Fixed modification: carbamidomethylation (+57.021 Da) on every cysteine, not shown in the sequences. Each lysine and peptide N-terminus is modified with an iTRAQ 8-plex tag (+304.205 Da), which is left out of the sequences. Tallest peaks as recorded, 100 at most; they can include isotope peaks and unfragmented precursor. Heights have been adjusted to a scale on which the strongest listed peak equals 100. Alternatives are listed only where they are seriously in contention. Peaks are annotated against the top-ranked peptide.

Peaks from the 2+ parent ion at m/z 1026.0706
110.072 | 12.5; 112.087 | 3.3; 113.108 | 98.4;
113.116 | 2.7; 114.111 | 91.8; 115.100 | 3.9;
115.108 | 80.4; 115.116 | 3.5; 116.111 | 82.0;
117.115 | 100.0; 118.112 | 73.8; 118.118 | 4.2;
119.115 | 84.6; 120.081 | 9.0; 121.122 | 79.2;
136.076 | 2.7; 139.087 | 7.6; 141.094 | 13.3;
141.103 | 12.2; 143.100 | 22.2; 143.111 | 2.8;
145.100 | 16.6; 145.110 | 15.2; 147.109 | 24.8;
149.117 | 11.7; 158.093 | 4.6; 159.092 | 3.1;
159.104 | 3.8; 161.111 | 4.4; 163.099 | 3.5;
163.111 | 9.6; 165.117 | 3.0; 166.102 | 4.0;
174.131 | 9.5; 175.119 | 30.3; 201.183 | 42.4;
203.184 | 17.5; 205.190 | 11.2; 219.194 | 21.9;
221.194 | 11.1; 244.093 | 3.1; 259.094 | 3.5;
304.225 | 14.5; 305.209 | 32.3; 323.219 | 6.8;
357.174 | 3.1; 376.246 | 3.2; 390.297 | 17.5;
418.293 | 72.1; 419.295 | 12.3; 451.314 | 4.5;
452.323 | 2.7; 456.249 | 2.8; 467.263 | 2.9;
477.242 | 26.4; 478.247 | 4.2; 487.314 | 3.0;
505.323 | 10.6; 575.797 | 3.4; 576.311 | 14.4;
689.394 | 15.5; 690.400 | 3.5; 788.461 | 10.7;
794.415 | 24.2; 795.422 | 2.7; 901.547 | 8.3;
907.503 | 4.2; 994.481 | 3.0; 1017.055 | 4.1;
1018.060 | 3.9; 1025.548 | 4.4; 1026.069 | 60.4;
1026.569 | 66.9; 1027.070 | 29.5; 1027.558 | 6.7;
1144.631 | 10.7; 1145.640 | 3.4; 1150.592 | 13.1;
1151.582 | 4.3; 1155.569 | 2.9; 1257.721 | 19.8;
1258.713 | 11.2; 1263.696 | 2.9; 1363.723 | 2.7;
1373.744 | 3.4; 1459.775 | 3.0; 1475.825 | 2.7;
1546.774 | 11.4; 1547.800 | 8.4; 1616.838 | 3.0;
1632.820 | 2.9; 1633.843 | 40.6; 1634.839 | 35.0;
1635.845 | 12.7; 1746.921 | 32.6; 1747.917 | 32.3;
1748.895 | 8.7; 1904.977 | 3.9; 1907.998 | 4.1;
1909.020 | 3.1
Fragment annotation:
imm R-NH3 112.087
reporter ion 113.108
reporter ion 113.116
reporter ion 114.111
reporter ion 115.108
reporter ion 115.116
reporter ion 116.111
reporter ion 117.115
reporter ion 118.112
reporter ion 118.118
reporter ion 119.115
reporter ion 121.122
y1-NH3 158.093
y1 175.119
internal-NE 244.093
internal-INE 357.174
a1 390.297
b1 418.293
b1 M+1 419.295
internal-NEIV 456.249
y5 477.242
y5 M+1 478.247
b2-H2O 487.314
b2 505.323
y6 576.311
y7 689.394
y7 M+1 690.400
y8 788.461
b5 794.415
b5 M+1 795.422
y9 901.547
b6 907.503
p-H2O++ 1017.055
p++ 1026.069
p++ M+1 1026.569
p++ M+2 1027.070
y11 1144.631
y11 M+1 1145.640
b8 1150.592
y12 1257.721
y12 M+1 1258.713
y14 1459.775
b11 1475.825
y16 1633.843
y16 M+1 1634.839
y16 M+2 1635.845
Interpretation: LSSSDINEIVLVGGSTR (confidence 55%) / ISSSDINEIVLVGGSTR (confidence 40%)
These differ only by I and L, which have the same mass.

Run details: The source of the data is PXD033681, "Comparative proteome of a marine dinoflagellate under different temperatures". In terms of species, the sample is from Prorocentrum donghaiense. Sample details: material: cells; medium: K medium in filtered seawater (30 psu); itraq mix: 19, 22, 25 and 28 °C, two biological replicates each. enzyme=trypsin. The peptide ions were fragmented by HCD; the mass spectrometer was Q Exactive.